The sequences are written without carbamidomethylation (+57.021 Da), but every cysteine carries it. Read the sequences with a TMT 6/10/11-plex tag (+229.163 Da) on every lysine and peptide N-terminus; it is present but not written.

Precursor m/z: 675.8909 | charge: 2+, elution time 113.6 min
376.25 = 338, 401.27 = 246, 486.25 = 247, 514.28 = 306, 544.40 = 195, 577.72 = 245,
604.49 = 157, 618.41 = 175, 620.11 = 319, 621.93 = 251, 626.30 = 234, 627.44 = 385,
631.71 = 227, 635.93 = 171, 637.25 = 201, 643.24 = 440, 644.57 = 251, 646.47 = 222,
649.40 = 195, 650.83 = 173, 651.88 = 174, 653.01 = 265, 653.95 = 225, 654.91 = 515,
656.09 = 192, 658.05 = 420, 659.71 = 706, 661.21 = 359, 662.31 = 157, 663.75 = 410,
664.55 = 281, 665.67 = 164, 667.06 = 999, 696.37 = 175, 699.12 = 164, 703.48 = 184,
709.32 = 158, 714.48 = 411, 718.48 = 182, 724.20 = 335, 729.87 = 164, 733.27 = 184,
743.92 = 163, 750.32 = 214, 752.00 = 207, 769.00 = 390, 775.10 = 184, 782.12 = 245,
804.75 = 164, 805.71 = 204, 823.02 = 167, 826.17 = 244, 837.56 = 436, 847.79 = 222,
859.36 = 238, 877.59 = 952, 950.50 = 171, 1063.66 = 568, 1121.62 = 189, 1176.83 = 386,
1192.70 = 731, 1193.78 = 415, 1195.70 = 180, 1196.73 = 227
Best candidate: GNILSYWIR
ID confidence: 0.99
Could also be: none
Modified residues: only the fixed ones
Formula: C61[13C]4H100N15[15N]O15
Calculated mass: 1349.7659 Da
Share of listed intensity explained: 27%
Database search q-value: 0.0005
Protein: Transmembrane protein 126A (TMEM126A, Q9H061)
Protein's organism: Homo sapiens
Neutral mass: 1349.767 Da
Order not shown by the fragments: G1-N2
Fragment matches:
precursor-H2O²⁺	667.06
b6	877.59
b7	1063.66
y6	837.56
b5	714.48
b8	1176.83
b4	627.44
b3	514.28
b2	401.27
y4	637.25
y7	950.50

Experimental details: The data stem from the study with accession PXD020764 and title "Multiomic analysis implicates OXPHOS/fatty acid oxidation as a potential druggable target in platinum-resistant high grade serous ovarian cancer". Sample: Homo sapiens. Cell lysates digested, acetyl-lysine peptides enriched with an antibody, TMT-10plex labelled with a pooled bridge channel, analysed by LC-MS/MS on an Orbitrap Fusion. Sample conditions: material: cells; health: high grade serous ovarian cancer; extract: acetyl-lysine peptide enrichment (acetylome); multiplexed conditions: cell line pairs (platinum-sensitive and resistant), carboplatin 8 h, 24 h or vehicle, plus bridge channel. Proteolytic enzyme: trypsin. Instrument: Orbitrap Fusion; fragmentation: CID. Low-resolution MS/MS; allow 0.5 m/z on fragment masses.